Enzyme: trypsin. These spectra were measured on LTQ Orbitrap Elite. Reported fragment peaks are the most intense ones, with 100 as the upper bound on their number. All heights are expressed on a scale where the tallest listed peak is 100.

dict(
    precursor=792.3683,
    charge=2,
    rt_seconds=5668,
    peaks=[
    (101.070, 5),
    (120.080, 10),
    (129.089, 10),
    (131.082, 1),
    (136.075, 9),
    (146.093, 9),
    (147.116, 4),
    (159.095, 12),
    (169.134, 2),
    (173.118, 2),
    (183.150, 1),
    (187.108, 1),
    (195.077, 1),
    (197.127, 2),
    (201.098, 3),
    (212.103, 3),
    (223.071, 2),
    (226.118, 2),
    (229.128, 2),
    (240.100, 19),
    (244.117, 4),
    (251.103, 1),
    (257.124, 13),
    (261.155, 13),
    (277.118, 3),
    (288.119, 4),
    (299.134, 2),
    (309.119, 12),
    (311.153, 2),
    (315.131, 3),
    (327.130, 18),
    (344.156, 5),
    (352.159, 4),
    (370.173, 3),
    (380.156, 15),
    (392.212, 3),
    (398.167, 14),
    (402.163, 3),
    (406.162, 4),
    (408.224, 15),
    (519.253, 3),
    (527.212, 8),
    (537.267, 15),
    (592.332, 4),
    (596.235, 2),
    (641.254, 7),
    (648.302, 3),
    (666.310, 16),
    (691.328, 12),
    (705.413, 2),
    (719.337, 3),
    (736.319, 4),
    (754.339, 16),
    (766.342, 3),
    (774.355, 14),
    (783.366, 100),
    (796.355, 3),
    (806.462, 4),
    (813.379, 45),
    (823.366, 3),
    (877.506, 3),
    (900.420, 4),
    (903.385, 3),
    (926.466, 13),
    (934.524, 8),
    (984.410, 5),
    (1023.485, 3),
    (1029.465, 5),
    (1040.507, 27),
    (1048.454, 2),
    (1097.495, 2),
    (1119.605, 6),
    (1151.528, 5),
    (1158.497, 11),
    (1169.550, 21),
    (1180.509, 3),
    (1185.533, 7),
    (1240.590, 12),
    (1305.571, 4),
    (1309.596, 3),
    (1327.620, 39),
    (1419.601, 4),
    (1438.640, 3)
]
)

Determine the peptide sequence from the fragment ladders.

The precursor ion (m/z 792.3683, charge 2+) has a neutral mass of 1582.722 Da.

The y series is read from the C-terminus and starts from water plus a proton (19.018):
y2 261.155: +242.137 = a gap that fits E + L/I, or K + N (order open)
y3 408.224: +147.069 = F
y4 537.267: +129.043 = E
y5 666.310: +129.043 = E
y6 813.379: +147.069 = F
y7 926.466: +113.087 = L/I
y8 1040.507: +114.041 = N
y9 1169.550: +129.043 = E
y10 1240.590: +71.040 = A
y11 1327.620: +87.030 = S
The last y ion falls 256.11 short of MH+, which corresponds to perhaps Q + Q

Starting from a proton (1.007), the b series reads from the N-terminus:
b2 257.124: +256.117 = perhaps Q + Q
b3 344.156: +87.032 = S

Putting the steps together: <gap 256.117>SAENLFEEF<gap 242.137>. This is not a full sequence. Any L could be I.

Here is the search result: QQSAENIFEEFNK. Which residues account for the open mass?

The gap of 256.117 is QQ, calculated 256.117.
The gap of 242.137 is NK, calculated 242.138.
The peptide's calculated mass is 1582.726 Da.

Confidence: secure, 99%
Annotated peaks: 261.16 = y2, 408.22 = y3, 537.27 = y4, 666.31 = y5, 813.38 = y6, 926.47 = y7, 1040.51 = y8, 1169.55 = y9, 1240.59 = y10, 1327.62 = y11, 257.12 = b2, 344.16 = b3, 519.25 = y4-H2O, 648.30 = y5-H2O, 796.36 = y6-NH3, 1023.49 = y8-NH3, 1151.53 = y9-H2O, 1438.64 = y12-NH3, 719.34 = y12-H2O²⁺, 240.10 = b2-NH3, 327.13 = b3-NH3, 398.17 = b4-NH3, 527.21 = b5-NH3, 641.25 = b6-NH3, 754.34 = b7-NH3, 900.42 = b8-H2O, 1029.47 = b9-H2O, 1305.57 = b11-H2O, 101.07 = a1, 229.13 = a2, 783.37 = precursor-H2O²⁺, 277.12 = int(FE), 288.12 = int(SAE), 315.13 = int(AEN), 402.16 = int(SAEN), 406.16 = int(FEE), 120.08 = imm F